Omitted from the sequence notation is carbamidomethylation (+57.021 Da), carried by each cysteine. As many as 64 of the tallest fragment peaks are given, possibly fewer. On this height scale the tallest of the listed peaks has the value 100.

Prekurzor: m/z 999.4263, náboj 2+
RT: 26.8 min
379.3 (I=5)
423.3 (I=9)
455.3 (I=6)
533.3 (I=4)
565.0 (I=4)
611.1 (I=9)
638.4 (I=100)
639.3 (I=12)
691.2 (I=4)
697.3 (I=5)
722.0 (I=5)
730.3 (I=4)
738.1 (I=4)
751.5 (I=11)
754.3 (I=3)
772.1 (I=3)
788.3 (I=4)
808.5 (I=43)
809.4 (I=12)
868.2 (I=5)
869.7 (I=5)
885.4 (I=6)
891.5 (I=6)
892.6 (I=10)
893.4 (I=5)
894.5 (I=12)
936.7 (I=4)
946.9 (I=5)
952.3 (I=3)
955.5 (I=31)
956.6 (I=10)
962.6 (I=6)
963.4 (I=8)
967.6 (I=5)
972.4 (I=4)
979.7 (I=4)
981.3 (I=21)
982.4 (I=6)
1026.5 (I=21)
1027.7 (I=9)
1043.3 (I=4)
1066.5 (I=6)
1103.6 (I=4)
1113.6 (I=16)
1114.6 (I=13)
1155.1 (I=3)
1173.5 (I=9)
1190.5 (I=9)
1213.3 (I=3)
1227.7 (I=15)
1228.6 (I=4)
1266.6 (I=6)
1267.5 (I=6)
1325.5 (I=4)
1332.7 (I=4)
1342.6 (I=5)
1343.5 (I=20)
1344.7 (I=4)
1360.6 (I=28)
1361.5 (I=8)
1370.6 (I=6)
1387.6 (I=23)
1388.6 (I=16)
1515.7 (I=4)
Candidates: {"FGDYQCNSAM(ox)GISQM(diox)LK": "90%"}
Calculated monoisotopic mass: 1996.8329 Da
Error: +2.6 ppm
Explained intensity: 72%
Bonds covered: 10 of 16
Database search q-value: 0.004
Protein: Arginine--tRNA ligase, cytoplasmic (RARS1, P54136)
Location: 110-126
Organism: Homo sapiens
Order not shown by the fragments: F1-Y4, S13-Q14, M15-K17
Fragment ions: y(3) 423.3 | a(4) 455.3 | y(4)-H2O 533.3 | b(5) 611.1 | y(5) 638.4 | y(5) M+1 639.3 | y(6) 751.5 | b(6)-NH3 754.3 | y(7) 808.5 | y(7) M+1 809.4 | b(7) 885.4 | y(8) 955.5 | y(8) M+1 956.6 | b(8) 972.4 | y(9) 1026.5 | y(9) M+1 1027.7 | b(9) 1043.3 | y(10) 1113.6 | y(10) M+1 1114.6 | b(10)-NH3 1173.5 | b(10) 1190.5 | y(11) 1227.7 | y(11) M+1 1228.6 | b(12)-H2O 1342.6 | b(12)-NH3 1343.5 | b(12) 1360.6 | b(12) M+1 1361.5 | y(12)-NH3 1370.6 | y(12) 1387.6 | y(12) M+1 1388.6 | y(13) 1515.7

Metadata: The specimen is from Homo sapiens. Sample conditions: strain: HEK293T; material: cells; extract: anti-Flag affinity purification eluate, in-gel tryptic digest. The proteins were cleaved with trypsin. Measured on Orbitrap Fusion Lumos (CID). Low-resolution MS/MS; allow 0.5 m/z on fragment masses.